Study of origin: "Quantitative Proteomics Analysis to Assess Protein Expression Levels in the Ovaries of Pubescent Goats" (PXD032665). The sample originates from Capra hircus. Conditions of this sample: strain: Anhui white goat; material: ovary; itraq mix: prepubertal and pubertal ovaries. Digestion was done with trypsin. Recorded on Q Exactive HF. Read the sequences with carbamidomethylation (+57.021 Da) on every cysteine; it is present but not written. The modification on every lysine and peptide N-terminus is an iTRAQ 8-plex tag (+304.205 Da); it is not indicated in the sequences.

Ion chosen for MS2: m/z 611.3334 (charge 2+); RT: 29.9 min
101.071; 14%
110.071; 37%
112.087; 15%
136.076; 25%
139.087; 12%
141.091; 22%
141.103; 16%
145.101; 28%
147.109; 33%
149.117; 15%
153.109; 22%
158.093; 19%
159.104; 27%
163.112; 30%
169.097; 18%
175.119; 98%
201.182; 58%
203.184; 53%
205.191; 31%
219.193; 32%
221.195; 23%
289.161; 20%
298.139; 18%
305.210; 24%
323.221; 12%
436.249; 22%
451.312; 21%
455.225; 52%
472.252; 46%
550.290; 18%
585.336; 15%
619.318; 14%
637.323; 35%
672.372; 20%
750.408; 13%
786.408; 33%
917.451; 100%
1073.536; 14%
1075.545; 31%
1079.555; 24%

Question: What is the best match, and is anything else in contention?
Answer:
#1 MNSLPAER - high, 98%

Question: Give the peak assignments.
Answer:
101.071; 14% none
110.071; 37% none
112.087; 15% imm(R-NH3)
136.076; 25% none
139.087; 12% none
141.091; 22% none
141.103; 16% none
145.101; 28% none
147.109; 33% none
149.117; 15% none
153.109; 22% none
158.093; 19% y1-NH3
159.104; 27% none
163.112; 30% none
169.097; 18% none
175.119; 98% y1
201.182; 58% none
203.184; 53% none
205.191; 31% none
219.193; 32% none
221.195; 23% none
289.161; 20% none
298.139; 18% internal PAE
305.210; 24% tag ion
323.221; 12% none
436.249; 22% b1
451.312; 21% none
455.225; 52% y4-NH3
472.252; 46% y4
550.290; 18% b2
585.336; 15% y5
619.318; 14% b3-H2O
637.323; 35% b3
672.372; 20% y6
750.408; 13% b4
786.408; 33% y7
917.451; 100% none
1073.536; 14% none
1075.545; 31% none
1079.555; 24% none

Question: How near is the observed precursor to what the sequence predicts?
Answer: +2.6 ppm, based on a calculated m/z of 611.3318.

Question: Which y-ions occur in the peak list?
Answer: y1, y4, y5, y6 and y7.